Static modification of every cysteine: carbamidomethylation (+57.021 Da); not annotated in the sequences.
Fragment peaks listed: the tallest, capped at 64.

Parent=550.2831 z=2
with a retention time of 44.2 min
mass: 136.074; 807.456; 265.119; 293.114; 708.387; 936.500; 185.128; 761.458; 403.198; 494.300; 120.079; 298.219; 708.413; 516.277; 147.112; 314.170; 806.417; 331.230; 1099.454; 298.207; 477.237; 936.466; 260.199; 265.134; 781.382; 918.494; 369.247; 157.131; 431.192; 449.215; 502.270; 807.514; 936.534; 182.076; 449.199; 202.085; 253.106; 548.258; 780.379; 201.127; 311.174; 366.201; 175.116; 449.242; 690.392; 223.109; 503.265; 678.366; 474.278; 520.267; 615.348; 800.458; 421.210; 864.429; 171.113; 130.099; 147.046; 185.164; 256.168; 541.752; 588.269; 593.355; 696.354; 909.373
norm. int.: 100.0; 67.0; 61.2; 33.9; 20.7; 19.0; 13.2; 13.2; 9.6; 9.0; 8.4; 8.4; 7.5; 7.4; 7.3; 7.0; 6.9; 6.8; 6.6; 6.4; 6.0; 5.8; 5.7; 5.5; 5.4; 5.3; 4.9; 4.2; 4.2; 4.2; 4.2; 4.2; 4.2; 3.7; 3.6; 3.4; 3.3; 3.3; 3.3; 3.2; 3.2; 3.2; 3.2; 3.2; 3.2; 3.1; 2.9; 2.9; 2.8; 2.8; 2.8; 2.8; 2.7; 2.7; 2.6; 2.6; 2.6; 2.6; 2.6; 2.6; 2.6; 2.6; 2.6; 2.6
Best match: YEVS(+27.99)VYALK
Probability correct: 90%
Mods: formylation on S4; Elemental formula: C52H78N10O16; Calculated mass: 1098.5597 Da; Cleavages seen: 8 of 8; Observed mass: 1098.552 Da
Annotated peaks: 136.074: imm Y | 147.112: y1 | 157.131: internal AL-CO | 185.128: internal AL | 260.199: y2 | 265.119: a2 | 293.114: b2 | 314.170: internal VS(+27.99)V | 331.230: y3 | 449.199: internal S(+27.99)VYA | 494.300: y4 | 588.269: b5-H2O | 593.355: y5 | 690.392: y6-H2O | 708.387: y6 | 807.456: y7 | 918.494: y8-H2O | 936.500: y8

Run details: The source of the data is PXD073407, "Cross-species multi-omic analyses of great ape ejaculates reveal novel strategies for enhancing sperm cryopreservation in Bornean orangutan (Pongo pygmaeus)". Organisms in this study: Pan troglodytes and Pongo pygmaeus. Conditions of this sample: material: seminal plasma. Digested with trypsin. Instrument used: Orbitrap Fusion.